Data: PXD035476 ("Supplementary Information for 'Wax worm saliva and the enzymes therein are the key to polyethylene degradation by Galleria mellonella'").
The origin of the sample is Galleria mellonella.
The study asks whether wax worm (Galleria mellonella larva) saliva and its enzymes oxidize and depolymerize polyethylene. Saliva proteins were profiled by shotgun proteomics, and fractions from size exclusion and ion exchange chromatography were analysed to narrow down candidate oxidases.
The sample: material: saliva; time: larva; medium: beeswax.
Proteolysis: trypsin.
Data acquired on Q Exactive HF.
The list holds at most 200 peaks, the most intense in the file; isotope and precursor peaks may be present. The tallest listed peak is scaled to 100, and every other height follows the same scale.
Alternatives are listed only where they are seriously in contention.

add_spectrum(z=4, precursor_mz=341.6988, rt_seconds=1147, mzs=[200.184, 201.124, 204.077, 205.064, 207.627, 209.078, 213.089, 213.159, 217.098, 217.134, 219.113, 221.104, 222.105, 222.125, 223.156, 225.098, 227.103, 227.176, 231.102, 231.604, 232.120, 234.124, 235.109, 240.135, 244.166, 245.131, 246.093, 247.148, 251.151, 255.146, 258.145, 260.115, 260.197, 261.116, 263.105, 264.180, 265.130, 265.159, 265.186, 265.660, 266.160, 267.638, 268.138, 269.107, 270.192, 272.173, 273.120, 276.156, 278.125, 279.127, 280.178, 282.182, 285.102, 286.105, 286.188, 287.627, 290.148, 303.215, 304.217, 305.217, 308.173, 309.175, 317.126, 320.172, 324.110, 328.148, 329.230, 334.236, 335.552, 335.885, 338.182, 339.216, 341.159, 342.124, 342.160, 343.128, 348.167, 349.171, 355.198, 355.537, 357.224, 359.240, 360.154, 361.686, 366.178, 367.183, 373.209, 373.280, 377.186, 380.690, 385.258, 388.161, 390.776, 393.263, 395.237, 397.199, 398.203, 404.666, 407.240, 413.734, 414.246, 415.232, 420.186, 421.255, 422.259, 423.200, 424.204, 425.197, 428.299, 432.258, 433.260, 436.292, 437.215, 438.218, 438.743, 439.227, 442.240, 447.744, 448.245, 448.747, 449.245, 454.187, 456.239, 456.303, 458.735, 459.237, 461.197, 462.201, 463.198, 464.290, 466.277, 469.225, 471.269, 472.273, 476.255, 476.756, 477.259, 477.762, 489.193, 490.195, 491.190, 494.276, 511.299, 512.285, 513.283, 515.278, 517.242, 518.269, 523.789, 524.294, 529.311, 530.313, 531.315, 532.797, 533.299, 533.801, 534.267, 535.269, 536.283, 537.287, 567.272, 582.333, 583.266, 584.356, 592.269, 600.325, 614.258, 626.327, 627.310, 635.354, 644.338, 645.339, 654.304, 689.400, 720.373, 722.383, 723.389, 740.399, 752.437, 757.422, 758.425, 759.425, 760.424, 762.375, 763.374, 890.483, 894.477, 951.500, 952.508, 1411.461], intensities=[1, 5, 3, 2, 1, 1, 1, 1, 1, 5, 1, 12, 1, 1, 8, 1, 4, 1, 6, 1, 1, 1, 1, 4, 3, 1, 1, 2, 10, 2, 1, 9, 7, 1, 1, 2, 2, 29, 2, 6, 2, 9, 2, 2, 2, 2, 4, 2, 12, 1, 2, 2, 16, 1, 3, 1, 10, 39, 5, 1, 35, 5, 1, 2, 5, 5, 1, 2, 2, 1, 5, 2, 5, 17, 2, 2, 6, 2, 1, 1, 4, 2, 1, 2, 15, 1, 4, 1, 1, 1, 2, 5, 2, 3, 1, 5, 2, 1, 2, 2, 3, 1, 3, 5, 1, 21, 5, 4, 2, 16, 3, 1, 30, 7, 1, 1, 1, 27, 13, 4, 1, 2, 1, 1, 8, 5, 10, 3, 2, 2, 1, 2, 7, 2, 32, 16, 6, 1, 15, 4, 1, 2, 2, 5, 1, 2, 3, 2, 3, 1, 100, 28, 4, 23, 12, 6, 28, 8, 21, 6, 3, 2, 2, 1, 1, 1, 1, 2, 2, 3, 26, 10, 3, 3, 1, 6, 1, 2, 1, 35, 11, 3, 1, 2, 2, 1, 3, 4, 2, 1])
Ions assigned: y(2) (303.215); y(3) (432.258); y(4) (529.311); y(4)++ (265.159); y(5) (644.338); y(6) (757.422); y(7) (894.477); y(7)++ (447.744); y(8) (951.500); y(8)++ (476.255); y(9)++ (532.797); y(10)++ (582.333); b(2) (201.124); y(2)-NH3 (286.188); y(3)-H2O (414.246); y(3)-NH3 (415.232); y(3)-H2O++ (207.627); y(4)-H2O (511.299); y(4)-NH3 (512.285); y(5)-H2O (626.327); y(5)-NH3 (627.310); y(6)-NH3 (740.399); y(7)-H2O++ (438.743); y(9)-H2O++ (523.789); b(3)-H2O (282.182); internal DP (213.089); internal VI (213.159); internal HL-CO (223.156); internal PE (227.103); internal EK-H2O (240.135); internal HL (251.151); internal EK (258.145); internal IGH (308.173); internal PEK (355.198); internal HLD (366.178); internal VIGH (407.240); internal IGHL (421.255); internal GHLD (423.200); y(4)++ M+1 (265.660); y(4)++ M+2 (266.160); y(2) M+1 (304.217); y(2) M+2 (305.217); internal IGH M+1 (309.175); internal HLD M+1 (367.183); internal IGHL M+1 (422.259); internal GHLD M+1 (424.204); y(3) M+1 (433.260); y(7)++ M+1 (448.245); y(7)++ M+2 (448.747); y(7)++ M+3 (449.245); y(8)++ M+1 (476.756); y(8)++ M+2 (477.259); y(8)++ M+3 (477.762); y(4)-NH3 M+1 (513.283); y(9)-H2O++ M+1 (524.294); y(4) M+1 (530.313); y(4) M+2 (531.315); y(9)++ M+1 (533.299); y(9)++ M+2 (533.801); y(5) M+1 (645.339); y(6) M+1 (758.425); y(6) M+2 (759.425); y(6) M+3 (760.424); y(8) M+1 (952.508)
Match: LSVIGHLDPEKR
Confidence: 0.99
Alternative assignments: none
Modifications: none; Monoisotopic mass: 1362.7619 Da; Precursor error: +3.0 ppm; Intensity explained: 58%; Bond coverage: 9 of 11; Residues the ladder does not order: L1-S2, K11-R12